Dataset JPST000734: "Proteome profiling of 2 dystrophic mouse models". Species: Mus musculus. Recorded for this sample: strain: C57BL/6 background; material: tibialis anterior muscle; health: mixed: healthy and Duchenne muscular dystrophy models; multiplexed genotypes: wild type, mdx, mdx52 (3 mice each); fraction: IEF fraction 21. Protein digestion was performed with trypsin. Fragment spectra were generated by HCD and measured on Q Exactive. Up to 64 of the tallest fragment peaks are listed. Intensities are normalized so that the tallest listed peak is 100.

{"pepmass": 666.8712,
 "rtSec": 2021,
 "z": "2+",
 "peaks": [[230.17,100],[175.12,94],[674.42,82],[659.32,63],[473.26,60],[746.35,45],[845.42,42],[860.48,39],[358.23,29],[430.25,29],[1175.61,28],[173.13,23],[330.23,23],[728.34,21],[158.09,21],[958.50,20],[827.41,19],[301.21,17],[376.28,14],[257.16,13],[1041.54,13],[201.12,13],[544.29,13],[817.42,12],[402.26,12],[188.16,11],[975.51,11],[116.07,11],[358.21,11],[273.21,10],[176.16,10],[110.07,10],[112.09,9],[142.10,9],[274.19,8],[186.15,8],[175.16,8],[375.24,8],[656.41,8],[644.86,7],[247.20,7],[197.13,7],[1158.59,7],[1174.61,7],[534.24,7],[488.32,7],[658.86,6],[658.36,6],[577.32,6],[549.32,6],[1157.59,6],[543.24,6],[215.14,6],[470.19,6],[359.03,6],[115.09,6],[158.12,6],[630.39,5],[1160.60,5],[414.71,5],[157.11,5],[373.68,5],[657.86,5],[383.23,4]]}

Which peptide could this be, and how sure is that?
(tmt)-QDADSVITVR
Assignment confidence: 0.99

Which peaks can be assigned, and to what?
[(112.09, "R-NH3 immonium"), (157.11, "y1-H2O"), (158.09, "y1-NH3"), (173.13, "internal-TV-CO"), (175.12, "y1"), (197.13, "internal-IT-H2O"), (201.12, "internal-TV"), (215.14, "internal-IT"), (230.17, "intact tag"), (257.16, "y2-NH3"), (274.19, "y2"), (330.23, "a1"), (358.21, "y3-NH3"), (358.23, "b1"), (375.24, "y3"), (473.26, "b2"), (488.32, "y4"), (544.29, "b3"), (656.41, "y6-H2O"), (657.86, "precursor-H2O(2+)"), (658.36, "precursor-H2O(2+) isotope"), (658.86, "precursor-H2O(2+) 2nd isotope"), (659.32, "b4"), (674.42, "y6"), (728.34, "b5-H2O"), (746.35, "b5"), (817.42, "a6"), (827.41, "b6-H2O"), (845.42, "b6"), (860.48, "y8"), (958.50, "b7"), (975.51, "y9"), (1041.54, "b8-H2O")]